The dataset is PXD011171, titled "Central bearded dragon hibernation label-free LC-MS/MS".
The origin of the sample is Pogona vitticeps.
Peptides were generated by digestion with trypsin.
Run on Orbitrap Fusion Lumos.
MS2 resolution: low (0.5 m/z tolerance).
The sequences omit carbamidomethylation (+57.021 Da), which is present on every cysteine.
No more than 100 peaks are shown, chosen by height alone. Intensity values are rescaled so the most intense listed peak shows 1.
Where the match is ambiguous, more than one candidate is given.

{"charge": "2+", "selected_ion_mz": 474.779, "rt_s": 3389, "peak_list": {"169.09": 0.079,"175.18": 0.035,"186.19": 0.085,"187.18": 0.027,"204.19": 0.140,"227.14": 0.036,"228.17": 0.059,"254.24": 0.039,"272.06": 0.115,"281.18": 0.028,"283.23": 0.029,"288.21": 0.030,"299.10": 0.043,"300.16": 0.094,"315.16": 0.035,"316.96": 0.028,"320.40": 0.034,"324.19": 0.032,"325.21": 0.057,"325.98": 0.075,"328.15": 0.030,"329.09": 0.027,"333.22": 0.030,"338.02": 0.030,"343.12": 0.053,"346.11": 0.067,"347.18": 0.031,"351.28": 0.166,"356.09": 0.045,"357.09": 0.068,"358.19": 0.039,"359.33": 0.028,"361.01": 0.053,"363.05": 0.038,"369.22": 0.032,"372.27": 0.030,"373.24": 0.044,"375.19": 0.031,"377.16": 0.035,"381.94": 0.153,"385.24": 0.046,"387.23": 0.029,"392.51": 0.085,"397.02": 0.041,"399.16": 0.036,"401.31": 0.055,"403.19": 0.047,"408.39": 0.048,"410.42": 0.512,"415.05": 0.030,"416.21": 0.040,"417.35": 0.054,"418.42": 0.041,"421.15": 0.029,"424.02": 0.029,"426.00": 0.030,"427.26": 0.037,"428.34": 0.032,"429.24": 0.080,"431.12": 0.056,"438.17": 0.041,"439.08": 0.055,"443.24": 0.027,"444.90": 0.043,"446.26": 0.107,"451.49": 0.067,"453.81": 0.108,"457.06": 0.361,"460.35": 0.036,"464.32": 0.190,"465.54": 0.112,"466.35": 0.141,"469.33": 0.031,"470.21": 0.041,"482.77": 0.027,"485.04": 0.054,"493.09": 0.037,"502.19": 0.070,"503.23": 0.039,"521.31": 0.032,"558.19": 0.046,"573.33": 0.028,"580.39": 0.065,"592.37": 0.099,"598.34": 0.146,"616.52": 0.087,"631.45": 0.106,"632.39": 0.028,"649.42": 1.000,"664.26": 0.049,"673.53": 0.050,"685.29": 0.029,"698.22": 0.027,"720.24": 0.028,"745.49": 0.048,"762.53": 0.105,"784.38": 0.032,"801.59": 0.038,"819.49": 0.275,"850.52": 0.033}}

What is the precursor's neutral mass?
It comes to 947.543 Da, via (m/z − 1.00728) × 2.

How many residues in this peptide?
9 residues in total.

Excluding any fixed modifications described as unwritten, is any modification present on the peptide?
Yes, modified as follows: acetylation on the N-terminus.

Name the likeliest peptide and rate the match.
#1 [Acetyl]-SGLGKLFGK (prob. 0.99)

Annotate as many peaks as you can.
169.09 b2-H2O; 186.19 y2-H2O; 204.19 y2; 272.06 a3; 300.16 b3; 333.22 y3-H2O; 351.28 y3; 381.94 y7^2; 410.42 y8^2; 446.26 y4-H2O; 464.32 y4; 580.39 b6-H2O; 592.37 y5; 598.34 b6; 631.45 y6-H2O; 649.42 y6; 762.53 y7; 819.49 y8